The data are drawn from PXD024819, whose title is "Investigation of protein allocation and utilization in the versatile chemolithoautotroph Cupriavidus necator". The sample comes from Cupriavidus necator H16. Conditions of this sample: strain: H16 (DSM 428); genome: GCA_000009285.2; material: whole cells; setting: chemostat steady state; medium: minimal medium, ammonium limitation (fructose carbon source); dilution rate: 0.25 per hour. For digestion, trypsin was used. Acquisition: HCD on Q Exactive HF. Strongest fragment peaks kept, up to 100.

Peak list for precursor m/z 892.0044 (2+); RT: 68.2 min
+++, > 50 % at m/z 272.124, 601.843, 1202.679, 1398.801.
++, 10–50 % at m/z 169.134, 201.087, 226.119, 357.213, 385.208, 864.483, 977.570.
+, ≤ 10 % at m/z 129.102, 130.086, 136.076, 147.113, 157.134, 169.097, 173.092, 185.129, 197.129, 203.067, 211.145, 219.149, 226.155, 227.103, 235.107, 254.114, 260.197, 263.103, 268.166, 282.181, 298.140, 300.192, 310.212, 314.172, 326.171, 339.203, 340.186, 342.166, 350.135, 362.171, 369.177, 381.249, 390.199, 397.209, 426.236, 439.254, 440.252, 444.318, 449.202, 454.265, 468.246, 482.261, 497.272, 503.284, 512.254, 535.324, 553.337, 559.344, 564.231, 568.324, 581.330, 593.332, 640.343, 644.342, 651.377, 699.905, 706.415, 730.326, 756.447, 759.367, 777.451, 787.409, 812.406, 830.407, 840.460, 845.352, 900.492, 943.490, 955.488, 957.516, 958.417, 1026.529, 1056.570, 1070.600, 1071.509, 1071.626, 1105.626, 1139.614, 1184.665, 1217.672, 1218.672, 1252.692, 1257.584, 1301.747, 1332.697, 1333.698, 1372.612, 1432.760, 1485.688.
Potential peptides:
* AEALPVPQLSAFDALLK | 0.99
PTMs: none
Chemical formula: C83H135N19O24
Monoisotopic mass: 1781.9927 Da
Bonds covered: 14 of 16
Neutral mass: 1781.994 Da
Assigned peaks:
| m/z | ion |
|---|---|
| 129.10 | y1-H2O |
| 130.09 | y1-NH3 |
| 147.11 | y1 |
| 157.13 | AL-CO internal |
| 169.13 | PV-CO internal |
| 173.09 | a2 |
| 185.13 | AL internal |
| 197.13 | PV internal |
| 201.09 | b2 |
| 211.15 | LP internal |
| 226.12 | PQ internal |
| 235.11 | FD-CO internal |
| 254.11 | b3-H2O |
| 260.20 | y2 |
| 263.10 | FD internal |
| 272.12 | b3 |
| 282.18 | ALP internal |
| 310.21 | LPV internal |
| 314.17 | EAL internal |
| 339.20 | PQL internal |
| 357.21 | a4 |
| 381.25 | ALPV internal |
| 385.21 | b4 |
| 426.24 | PQLS internal |
| 444.32 | y4 |
| 454.27 | a5 |
| 482.26 | b5 |
| 497.27 | PQLSA internal |
| 535.32 | PVPQL internal |
| 553.34 | a6 |
| 559.34 | y5 |
| 581.33 | b6 |
| 593.33 | y11-NH3(2+) |
| 601.84 | y11(2+) |
| 644.34 | PQLSAF internal |
| 651.38 | y12(2+) |
| 699.91 | y13(2+) |
| 706.42 | y6 |
| 756.45 | y14(2+) |
| 777.45 | y7 |
| 864.48 | y8 |
| 977.57 | y9 |
| 1105.63 | y10 |
| 1184.67 | y11-H2O |
| 1202.68 | y11 |
| 1301.75 | y12 |
| 1398.80 | y13 |
Apparently also in the isolation window: VSLLDGEIIDSMFMSK/2 at m/z 892.95, with b3 300.19, y4 512.25, y6 730.33, y7 845.35, y11 1257.58, y12 1372.61, y13 1485.69